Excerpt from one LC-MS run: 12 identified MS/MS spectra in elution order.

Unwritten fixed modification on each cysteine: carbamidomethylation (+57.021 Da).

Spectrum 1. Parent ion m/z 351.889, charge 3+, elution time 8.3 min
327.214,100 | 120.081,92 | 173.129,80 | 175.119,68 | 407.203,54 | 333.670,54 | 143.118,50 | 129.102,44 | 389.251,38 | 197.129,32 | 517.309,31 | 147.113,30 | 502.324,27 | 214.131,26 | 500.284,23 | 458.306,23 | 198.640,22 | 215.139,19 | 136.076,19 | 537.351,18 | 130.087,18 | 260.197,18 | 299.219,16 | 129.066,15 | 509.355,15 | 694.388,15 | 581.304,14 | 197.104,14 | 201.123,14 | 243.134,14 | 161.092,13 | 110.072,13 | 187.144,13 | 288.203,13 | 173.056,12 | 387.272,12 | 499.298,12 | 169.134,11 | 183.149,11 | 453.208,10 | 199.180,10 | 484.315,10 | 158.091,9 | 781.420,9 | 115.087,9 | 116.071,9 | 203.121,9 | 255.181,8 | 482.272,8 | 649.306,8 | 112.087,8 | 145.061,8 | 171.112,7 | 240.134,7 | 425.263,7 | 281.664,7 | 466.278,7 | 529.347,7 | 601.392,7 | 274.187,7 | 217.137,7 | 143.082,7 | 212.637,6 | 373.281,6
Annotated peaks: {"175.119": "y1 +R", "288.203": "y2 +I", "389.251": "y3 +T", "517.309": "y4 +Q", "214.131": "b2 +GR", "327.214": "b3 +L", "212.637": "b4++ +P", "537.351": "b5 +L", "158.091": "y1-NH3", "499.298": "y4-H2O", "500.284": "y4-NH3", "197.104": "b2-NH3", "299.219": "a3", "509.355": "a5", "112.087": "imm(R-NH3)"}
Putative peptide: GRLPLQTIR
How sure: almost certain
Formula: C46H84N16O12
Calculated monoisotopic mass: 1052.6455 Da
Measured neutral mass: 1052.645 Da

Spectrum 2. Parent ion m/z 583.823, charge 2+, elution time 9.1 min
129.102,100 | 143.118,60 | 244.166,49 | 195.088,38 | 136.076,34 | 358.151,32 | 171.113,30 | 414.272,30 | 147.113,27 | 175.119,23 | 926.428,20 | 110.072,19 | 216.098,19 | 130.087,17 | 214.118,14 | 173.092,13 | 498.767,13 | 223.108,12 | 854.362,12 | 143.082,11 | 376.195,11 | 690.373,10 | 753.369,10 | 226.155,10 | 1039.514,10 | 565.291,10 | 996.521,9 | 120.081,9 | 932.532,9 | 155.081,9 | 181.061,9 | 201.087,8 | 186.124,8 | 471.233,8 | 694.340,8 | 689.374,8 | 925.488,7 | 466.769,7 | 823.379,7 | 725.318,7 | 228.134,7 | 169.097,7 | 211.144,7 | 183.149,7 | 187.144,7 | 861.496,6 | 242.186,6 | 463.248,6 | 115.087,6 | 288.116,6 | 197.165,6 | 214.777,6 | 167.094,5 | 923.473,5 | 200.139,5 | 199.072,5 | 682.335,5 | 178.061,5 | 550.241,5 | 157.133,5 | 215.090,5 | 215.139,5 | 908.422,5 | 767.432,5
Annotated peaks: {"147.113": "y1 +K", "244.166": "y2 +P", "414.272": "y4 +GL", "925.488": "y9", "463.248": "y9++", "996.521": "y10 +A", "498.767": "y10++", "171.113": "b2 +GI", "753.369": "b8", "923.473": "b10 +GL", "129.102": "y1-H2O", "130.087": "y1-NH3", "226.155": "y2-H2O", "861.496": "y9-CH4SO", "932.532": "y10-CH4SO", "466.769": "y10-CH4SO++", "689.374": "b8-CH4SO", "143.118": "a2", "110.072": "imm(H)"}
Putative peptide: GIAGGM[Oxidation]HIGLPK
How sure: highly likely
Formula: C51H87N15O14S
Calculated monoisotopic mass: 1165.6278 Da
Measured neutral mass: 1165.631 Da

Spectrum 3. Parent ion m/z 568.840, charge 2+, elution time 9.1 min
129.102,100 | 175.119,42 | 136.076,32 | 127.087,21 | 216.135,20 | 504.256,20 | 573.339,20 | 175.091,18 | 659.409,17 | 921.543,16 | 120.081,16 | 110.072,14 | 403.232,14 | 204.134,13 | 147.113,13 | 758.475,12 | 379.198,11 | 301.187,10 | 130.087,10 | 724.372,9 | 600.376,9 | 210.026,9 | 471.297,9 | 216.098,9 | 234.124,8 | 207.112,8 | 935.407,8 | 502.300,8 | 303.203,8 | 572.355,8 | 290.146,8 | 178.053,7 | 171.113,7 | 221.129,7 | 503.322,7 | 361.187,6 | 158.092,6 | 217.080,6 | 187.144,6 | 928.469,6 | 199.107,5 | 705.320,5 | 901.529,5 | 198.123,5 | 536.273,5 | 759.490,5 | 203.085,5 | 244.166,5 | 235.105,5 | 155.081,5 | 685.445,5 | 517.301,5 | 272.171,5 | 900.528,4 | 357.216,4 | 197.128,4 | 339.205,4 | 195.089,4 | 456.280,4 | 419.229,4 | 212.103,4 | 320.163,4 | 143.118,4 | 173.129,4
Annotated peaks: {"147.113": "y1 +K", "204.134": "y2 +G", "303.203": "y3 +V", "503.322": "y5 +SL", "659.409": "y7 +GV", "758.475": "y8 +V", "921.543": "y9 +Y", "216.135": "b2 +SK", "379.198": "b3 +Y", "129.102": "y1-H2O", "130.087": "y1-NH3", "198.123": "b2-H2O", "199.107": "b2-NH3", "361.187": "b3-H2O", "320.163": "internal YVG", "357.216": "internal GVSL", "419.229": "internal YVGV", "136.076": "imm(Y)"}
Putative peptide: SKYVGVSLVGK
How sure: almost certain
Formula: C52H89N13O15
Calculated monoisotopic mass: 1135.6601 Da
Measured neutral mass: 1135.665 Da

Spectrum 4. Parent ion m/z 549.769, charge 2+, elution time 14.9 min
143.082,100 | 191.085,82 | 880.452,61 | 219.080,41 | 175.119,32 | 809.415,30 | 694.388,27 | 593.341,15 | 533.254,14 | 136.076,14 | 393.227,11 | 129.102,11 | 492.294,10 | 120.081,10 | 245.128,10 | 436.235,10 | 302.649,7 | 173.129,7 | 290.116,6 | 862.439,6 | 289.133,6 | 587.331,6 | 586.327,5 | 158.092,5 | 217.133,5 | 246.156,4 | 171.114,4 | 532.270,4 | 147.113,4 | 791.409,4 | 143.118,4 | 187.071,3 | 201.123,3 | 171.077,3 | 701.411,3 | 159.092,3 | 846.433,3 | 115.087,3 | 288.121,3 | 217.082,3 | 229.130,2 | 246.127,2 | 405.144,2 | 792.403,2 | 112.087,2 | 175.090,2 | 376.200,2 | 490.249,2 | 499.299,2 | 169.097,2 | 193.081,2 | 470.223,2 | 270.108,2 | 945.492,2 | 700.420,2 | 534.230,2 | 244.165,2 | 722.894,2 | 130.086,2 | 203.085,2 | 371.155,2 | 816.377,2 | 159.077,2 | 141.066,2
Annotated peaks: {"175.119": "y1 +R", "246.156": "y2 +A", "393.227": "y3 +F", "492.294": "y4 +V", "593.341": "y5 +T", "694.388": "y6 +T", "809.415": "y7 +D", "880.452": "y8 +A", "219.080": "b2 +SM", "290.116": "b3 +A", "405.144": "b4 +D", "158.092": "y1-NH3", "229.130": "y2-NH3", "376.200": "y3-NH3", "791.409": "y7-H2O", "862.439": "y8-H2O", "191.085": "a2", "159.077": "internal AD-CO", "173.129": "internal TV-CO", "175.090": "internal MA-CO", "187.071": "internal AD", "201.123": "internal TV", "203.085": "internal MA", "217.082": "internal DT", "270.108": "internal ADT-H2O", "288.121": "internal ADT", "112.087": "imm(R-NH3)", "120.081": "imm(F)"}
Putative peptide: SMADTTVFAR
How sure: almost certain
Formula: C46H75N13O16S
Calculated monoisotopic mass: 1097.5175 Da
Measured neutral mass: 1097.523 Da

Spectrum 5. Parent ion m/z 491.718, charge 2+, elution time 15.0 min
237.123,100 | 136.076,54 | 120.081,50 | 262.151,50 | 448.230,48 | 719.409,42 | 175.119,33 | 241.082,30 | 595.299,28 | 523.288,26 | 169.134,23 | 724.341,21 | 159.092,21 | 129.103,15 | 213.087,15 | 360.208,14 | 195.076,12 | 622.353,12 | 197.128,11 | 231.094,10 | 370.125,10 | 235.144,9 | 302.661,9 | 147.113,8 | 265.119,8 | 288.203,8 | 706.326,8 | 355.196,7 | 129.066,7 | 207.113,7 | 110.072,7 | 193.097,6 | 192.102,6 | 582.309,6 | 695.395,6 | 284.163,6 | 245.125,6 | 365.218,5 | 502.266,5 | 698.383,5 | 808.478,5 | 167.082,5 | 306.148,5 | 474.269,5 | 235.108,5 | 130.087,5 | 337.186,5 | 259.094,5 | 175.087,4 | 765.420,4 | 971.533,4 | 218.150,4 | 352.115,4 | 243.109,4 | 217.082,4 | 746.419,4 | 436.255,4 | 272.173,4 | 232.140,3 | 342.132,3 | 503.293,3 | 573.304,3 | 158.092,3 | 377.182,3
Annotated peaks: {"175.119": "y1 +R", "262.151": "y2 +S", "448.230": "y3 +W", "595.299": "y4 +F", "724.341": "y5 +E", "259.094": "b2 +EE", "158.092": "y1-NH3", "245.125": "y2-NH3", "706.326": "y5-H2O", "241.082": "b2-H2O", "370.125": "b3-H2O", "120.081": "imm(F)", "159.092": "imm(W)"}
Putative peptide: EEEFWSR
How sure: almost certain
Formula: C44H59N11O15
Calculated monoisotopic mass: 981.4192 Da
Measured neutral mass: 981.421 Da

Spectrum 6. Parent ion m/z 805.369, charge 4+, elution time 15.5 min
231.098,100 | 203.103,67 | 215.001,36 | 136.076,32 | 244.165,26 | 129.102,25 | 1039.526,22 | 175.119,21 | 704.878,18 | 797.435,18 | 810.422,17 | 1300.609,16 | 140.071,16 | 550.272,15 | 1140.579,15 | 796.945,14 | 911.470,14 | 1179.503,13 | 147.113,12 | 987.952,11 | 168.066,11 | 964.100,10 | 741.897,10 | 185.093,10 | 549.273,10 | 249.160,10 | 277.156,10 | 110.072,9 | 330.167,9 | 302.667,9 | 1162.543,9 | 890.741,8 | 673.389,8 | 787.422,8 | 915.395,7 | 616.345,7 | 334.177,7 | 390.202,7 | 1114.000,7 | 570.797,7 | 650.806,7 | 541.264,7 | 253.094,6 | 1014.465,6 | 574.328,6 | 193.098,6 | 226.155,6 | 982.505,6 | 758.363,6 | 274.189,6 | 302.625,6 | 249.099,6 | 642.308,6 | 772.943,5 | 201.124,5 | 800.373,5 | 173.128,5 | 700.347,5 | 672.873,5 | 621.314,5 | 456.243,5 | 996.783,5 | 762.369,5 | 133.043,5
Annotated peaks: {"175.119": "y1 +R", "274.189": "y2 +V", "616.345": "y5 +NEV", "810.422": "y7 +GH", "911.470": "y8 +T", "456.243": "y8++", "982.505": "y9 +A", "1039.526": "y10 +G", "1140.579": "y11 +T", "570.797": "y11++", "1300.609": "y12 +C", "650.806": "y12++", "700.347": "y13++ +V", "987.952": "y18++", "1114.000": "y20++ +HD", "996.783": "y28+++", "231.098": "b2 +TE", "330.167": "b3 +V", "203.103": "a2", "253.094": "internal HD", "110.072": "imm(H)", "133.043": "imm(C(cam))", "136.076": "imm(Y)"}
Putative peptide: TEVGYSQGAVHDPAYEDVCTGATGHNEVVR
How sure: highly likely
Formula: C135H204N40O50S
Calculated monoisotopic mass: 3217.4371 Da
Measured neutral mass: 3217.447 Da

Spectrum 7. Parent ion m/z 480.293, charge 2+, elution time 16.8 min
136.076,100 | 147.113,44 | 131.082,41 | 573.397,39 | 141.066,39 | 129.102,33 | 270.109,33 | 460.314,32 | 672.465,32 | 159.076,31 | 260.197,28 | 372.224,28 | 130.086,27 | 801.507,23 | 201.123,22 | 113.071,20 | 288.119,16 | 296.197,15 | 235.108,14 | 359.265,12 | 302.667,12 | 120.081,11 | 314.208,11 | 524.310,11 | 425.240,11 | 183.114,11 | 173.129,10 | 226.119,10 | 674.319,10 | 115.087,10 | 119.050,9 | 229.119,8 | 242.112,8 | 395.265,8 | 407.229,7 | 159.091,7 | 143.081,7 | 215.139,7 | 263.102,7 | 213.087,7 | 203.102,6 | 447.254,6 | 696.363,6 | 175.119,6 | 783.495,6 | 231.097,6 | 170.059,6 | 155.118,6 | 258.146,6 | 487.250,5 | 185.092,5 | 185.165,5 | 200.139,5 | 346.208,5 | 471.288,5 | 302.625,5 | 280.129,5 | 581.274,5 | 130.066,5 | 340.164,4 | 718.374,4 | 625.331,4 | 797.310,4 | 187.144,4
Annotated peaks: {"147.113": "y1 +K", "260.197": "y2 +I", "359.265": "y3 +V", "460.314": "y4 +T", "573.397": "y5 +L", "672.465": "y6 +V", "801.507": "y7 +E", "159.076": "b2 +GT", "288.119": "b3 +E", "129.102": "y1-H2O", "130.086": "y1-NH3", "783.495": "y7-H2O", "141.066": "b2-H2O", "270.109": "b3-H2O", "131.082": "a2", "471.288": "parent-H2O++", "173.129": "internal TV-CO", "183.114": "internal TV-H2O", "187.144": "internal LT-CO", "201.123": "internal TV", "203.102": "internal TE-CO", "213.087": "internal TE-H2O", "215.139": "internal LT", "229.119": "internal EV", "231.097": "internal TE", "296.197": "internal VLT-H2O", "314.208": "internal VLT"}
Putative peptide: GTEVLTVIK
How sure: almost certain
Formula: C43H78N10O14
Calculated monoisotopic mass: 958.5699 Da
Measured neutral mass: 958.571 Da

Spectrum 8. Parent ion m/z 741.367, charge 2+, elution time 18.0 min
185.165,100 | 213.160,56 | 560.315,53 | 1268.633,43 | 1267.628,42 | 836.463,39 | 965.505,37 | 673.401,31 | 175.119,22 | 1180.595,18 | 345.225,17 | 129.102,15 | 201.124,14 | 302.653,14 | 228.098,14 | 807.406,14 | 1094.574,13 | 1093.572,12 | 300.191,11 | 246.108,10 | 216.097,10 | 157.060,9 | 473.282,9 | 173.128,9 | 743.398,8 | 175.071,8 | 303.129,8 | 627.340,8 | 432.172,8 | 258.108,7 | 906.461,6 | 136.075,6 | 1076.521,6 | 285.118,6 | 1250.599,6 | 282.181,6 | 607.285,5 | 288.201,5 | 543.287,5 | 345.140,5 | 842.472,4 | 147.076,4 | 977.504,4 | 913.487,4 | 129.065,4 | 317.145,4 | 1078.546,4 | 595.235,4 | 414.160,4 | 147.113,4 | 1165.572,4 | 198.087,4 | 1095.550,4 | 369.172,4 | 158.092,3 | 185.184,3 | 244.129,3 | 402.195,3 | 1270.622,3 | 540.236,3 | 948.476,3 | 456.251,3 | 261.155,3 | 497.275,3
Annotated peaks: {"175.119": "y1 +R", "607.285": "y5", "807.406": "y7 +SI", "906.461": "y8 +V", "977.504": "y9 +A", "1078.546": "y10 +T", "1165.572": "y11 +S", "175.071": "b2 +SS", "246.108": "b3 +A", "317.145": "b4 +A", "158.092": "y1-NH3", "543.287": "y5-CH4SO", "743.398": "y7-CH4SO", "842.472": "y8-CH4SO", "157.060": "b2-H2O", "228.098": "b3-H2O", "147.076": "a2"}
Putative peptide: SSAASTAVSIVDAM[Oxidation]R
How sure: highly likely
Formula: C59H104N18O24S
Calculated monoisotopic mass: 1480.7192 Da
Measured neutral mass: 1480.719 Da

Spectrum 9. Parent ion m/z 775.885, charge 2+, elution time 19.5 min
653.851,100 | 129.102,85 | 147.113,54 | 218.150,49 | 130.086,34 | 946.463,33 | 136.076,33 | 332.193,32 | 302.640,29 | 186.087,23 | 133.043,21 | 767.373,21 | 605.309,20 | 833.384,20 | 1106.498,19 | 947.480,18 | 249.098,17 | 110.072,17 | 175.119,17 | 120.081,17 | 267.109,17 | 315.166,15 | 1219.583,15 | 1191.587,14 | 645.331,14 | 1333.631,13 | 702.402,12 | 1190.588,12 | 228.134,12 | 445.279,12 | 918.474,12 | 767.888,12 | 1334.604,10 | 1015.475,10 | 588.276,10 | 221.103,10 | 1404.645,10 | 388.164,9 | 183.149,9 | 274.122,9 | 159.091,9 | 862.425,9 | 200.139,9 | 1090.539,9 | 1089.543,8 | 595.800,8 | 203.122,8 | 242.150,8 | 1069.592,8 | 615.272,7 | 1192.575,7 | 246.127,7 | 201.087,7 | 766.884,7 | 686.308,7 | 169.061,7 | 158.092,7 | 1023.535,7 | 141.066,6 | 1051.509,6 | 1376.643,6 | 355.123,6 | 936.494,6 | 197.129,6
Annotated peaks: {"147.113": "y1 +K", "218.150": "y2 +A", "332.193": "y3 +N", "445.279": "y4 +L", "605.309": "y5 +C", "936.494": "y8 +AFI", "1051.509": "y9 +D", "653.851": "y11++ +VR", "615.272": "b5", "686.308": "b6 +A", "833.384": "b7 +F", "946.463": "b8 +I", "1106.498": "b9 +C", "1219.583": "b10 +L", "1333.631": "b11 +N", "1404.645": "b12 +A", "129.102": "y1-H2O", "130.086": "y1-NH3", "200.139": "y2-H2O", "315.166": "y3-NH3", "588.276": "y5-NH3", "1190.588": "y10-NH3", "595.800": "y10-NH3++", "645.331": "y11-NH3++", "918.474": "a8", "1191.587": "a10", "766.884": "parent-H2O++", "767.373": "parent-NH3++", "158.092": "internal NA-CO", "186.087": "internal NA", "228.134": "internal LN", "246.127": "internal IC-CO", "274.122": "internal IC", "388.164": "internal CLN", "120.081": "imm(F)", "133.043": "imm(C(cam))"}
Putative peptide: EDVRDAFICLNAK
How sure: almost certain
Formula: C66H107N19O22S
Calculated monoisotopic mass: 1549.7559 Da
Measured neutral mass: 1549.755 Da

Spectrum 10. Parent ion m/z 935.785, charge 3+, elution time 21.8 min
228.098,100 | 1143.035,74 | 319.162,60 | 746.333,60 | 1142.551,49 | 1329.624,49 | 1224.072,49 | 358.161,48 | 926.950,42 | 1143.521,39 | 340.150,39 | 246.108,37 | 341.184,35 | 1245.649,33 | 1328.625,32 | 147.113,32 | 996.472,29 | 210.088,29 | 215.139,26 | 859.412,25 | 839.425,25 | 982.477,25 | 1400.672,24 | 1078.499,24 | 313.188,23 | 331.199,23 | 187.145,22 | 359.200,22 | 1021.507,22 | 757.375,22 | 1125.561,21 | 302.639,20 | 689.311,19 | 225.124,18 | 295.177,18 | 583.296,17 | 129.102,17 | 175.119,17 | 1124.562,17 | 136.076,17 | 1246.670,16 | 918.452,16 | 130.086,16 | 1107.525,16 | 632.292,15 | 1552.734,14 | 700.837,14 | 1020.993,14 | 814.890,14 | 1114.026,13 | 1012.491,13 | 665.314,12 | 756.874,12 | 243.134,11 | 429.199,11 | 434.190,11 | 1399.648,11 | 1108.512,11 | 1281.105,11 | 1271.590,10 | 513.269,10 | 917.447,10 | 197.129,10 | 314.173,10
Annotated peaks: {"147.113": "y1 +K", "583.296": "y4 +YLC", "982.477": "y7 +QRD", "839.425": "y13++", "1020.993": "y16++ +FTD", "1078.499": "y17++ +D", "1114.026": "y18++ +A", "1142.551": "y19++ +G", "1224.072": "y20++ +Y", "246.108": "b3 +GST", "129.102": "y1-H2O", "130.086": "y1-NH3", "1012.491": "y16-NH3++", "1271.590": "y21-H2O++", "228.098": "b3-H2O", "341.184": "b4-H2O", "136.076": "imm(Y)"}
Putative peptide: GSTIYGADFTDVPLRDDQRDYLCK
How sure: highly likely
Formula: C121H185N33O42S
Calculated monoisotopic mass: 2804.3076 Da
Measured neutral mass: 2804.333 Da
Likely interfering peptide: ELDLAGFQHLGGPTDGDK (2+), giving b2 243.134, y3 319.162, b3 358.161, y4 434.190, y6 632.292, y7 689.311, y8 746.333, y9 859.412, y10 996.472, y13 1328.625

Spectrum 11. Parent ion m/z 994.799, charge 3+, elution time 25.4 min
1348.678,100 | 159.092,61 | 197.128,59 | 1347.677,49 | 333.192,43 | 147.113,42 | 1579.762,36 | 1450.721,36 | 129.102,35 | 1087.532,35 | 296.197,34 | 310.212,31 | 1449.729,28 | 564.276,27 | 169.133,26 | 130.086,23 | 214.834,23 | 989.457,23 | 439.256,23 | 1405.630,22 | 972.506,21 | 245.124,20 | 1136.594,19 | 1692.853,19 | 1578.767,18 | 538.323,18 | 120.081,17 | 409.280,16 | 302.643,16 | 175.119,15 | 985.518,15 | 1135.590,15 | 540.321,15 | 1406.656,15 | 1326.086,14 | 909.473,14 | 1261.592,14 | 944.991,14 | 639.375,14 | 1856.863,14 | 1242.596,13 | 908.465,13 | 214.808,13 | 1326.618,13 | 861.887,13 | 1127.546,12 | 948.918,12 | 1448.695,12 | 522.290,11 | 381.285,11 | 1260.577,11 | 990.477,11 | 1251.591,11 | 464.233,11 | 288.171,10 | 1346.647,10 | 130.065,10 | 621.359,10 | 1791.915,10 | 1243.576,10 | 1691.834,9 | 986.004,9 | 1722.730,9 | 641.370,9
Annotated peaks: {"147.113": "y1 +K", "333.192": "y2 +W", "464.233": "y3 +M", "1127.546": "y8", "564.276": "y8++", "1405.630": "y10 +YD", "861.887": "y13++ +PGY", "948.918": "y15++ +SS", "972.506": "b8", "130.086": "y1-NH3", "1243.576": "b11-NH3", "129.102": "a2", "120.081": "imm(F)", "159.092": "imm(W)"}
Putative peptide: VGFVFREHNSSPGYYDGRYWTMWK
How sure: highly likely
Formula: C140H188N36O36S
Calculated monoisotopic mass: 2981.3708 Da
Measured neutral mass: 2981.375 Da

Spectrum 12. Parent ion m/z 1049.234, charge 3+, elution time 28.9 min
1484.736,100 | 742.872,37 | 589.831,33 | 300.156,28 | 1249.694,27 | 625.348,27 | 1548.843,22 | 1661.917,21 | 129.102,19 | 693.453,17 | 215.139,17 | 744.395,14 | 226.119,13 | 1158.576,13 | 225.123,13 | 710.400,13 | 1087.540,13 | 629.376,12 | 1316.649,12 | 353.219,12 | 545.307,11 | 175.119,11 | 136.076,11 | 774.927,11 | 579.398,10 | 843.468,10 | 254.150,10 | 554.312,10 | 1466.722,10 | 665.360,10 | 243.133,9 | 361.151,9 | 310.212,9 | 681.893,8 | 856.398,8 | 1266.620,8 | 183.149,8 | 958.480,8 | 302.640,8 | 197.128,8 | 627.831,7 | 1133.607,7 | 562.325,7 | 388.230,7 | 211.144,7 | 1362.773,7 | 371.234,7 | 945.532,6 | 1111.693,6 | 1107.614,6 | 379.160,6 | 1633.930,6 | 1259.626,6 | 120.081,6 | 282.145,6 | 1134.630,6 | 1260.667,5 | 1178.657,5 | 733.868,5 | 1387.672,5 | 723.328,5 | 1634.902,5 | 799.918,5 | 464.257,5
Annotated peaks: {"175.119": "y1 +R", "388.230": "y4 +AAA", "629.376": "y7 +AAV", "744.395": "y8 +D", "843.468": "y9 +V", "1087.540": "y11 +ED", "1158.576": "y12 +A", "1259.626": "y13 +T", "1316.649": "y14 +G", "1387.672": "y15 +A", "1484.736": "y16 +P", "742.872": "y16++", "579.398": "b5", "1107.614": "b10", "554.312": "b10++", "1178.657": "b11 +A", "589.831": "b11++", "1249.694": "b12 +A", "625.348": "b12++", "1362.773": "b13 +I", "681.893": "b13++", "710.400": "b14++ +G", "1548.843": "b15 +E", "774.927": "b15++", "1661.917": "b16 +I", "1466.722": "y16-H2O", "733.868": "y16-H2O++", "545.307": "b10-H2O++", "1633.930": "a16", "183.149": "internal LP-CO", "197.128": "internal PV", "211.144": "internal LP", "215.139": "internal EI-CO", "225.123": "internal EI-H2O", "226.119": "internal PAG", "243.133": "internal EI", "282.145": "internal IGE-H2O", "300.156": "internal IGE", "310.212": "internal LPV"}
Putative peptide: RLPVINPSTEAAIGEIPAGTAEDVDAAVAAAR
How sure: highly likely
Formula: C135H225N39O47
Calculated monoisotopic mass: 3144.6415 Da
Measured neutral mass: 3144.680 Da

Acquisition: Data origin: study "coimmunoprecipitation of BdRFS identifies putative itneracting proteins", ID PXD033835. Sample organism: Brachypodium distachyon. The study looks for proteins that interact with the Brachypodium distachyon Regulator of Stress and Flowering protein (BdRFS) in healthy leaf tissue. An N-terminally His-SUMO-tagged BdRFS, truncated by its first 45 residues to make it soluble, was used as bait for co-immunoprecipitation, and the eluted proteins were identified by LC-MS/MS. Digestion of the proteins employed trypsin. Instrument and fragmentation method: Q Exactive HF, HCD.